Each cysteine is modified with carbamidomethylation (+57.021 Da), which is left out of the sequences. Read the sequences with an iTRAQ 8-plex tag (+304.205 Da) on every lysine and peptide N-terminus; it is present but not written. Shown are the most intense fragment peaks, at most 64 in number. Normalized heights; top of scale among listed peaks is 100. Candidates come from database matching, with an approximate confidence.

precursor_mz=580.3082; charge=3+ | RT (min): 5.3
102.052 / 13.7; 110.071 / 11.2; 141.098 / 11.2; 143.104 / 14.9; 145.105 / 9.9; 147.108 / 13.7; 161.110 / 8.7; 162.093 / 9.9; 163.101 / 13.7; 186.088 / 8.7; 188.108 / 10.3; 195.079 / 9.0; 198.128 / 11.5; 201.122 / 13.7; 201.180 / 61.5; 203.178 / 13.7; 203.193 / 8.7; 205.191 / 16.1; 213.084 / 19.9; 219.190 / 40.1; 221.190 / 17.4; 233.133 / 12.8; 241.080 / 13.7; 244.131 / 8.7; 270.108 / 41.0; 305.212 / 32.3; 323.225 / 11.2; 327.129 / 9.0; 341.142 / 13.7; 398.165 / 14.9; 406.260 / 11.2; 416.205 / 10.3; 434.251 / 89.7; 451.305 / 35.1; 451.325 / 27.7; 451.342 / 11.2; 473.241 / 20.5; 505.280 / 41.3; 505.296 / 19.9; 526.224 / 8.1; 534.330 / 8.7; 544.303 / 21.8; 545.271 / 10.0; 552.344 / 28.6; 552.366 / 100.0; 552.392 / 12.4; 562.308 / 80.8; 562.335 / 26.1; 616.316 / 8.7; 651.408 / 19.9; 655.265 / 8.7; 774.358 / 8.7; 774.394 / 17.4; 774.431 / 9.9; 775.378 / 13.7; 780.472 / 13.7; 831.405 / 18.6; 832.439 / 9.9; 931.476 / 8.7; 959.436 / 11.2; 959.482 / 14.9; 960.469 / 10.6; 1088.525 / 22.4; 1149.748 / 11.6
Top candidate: EAGPDGQEVTK (confidence 99%)
Mods: only the fixed ones
Elemental formula: C60[13C]14H123N19[15N]2O26
Precursor error: -19.0 ppm
Matched intensity: 46%
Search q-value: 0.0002
Ions assigned:
* 451.325 = y1
* 552.366 = y2
* 780.472 = y4
* 434.251 = b1
* 505.296 = b2
* 562.308 = b3
* 774.394 = b5
* 831.405 = b6
* 959.482 = b7
* 1088.525 = b8
* 544.303 = b3-H2O
* 406.260 = a1
* 534.330 = a3
* 931.476 = a7
* 270.108 = internal GPD
* 327.129 = internal GPDG
* 341.142 = internal AGPD
* 398.165 = internal PDGQ
* 102.052 = imm. E
* 305.212 = cleaved tag

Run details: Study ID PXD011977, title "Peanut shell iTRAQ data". Species sampled: Arachis hypogaea. Sample conditions: run type: fraction series; material: shell; extract: high-pH reversed-phase peptide fraction; itraq channels: mixed treatment conditions. Proteins were cut into peptides with trypsin. Data acquired on TripleTOF 5600.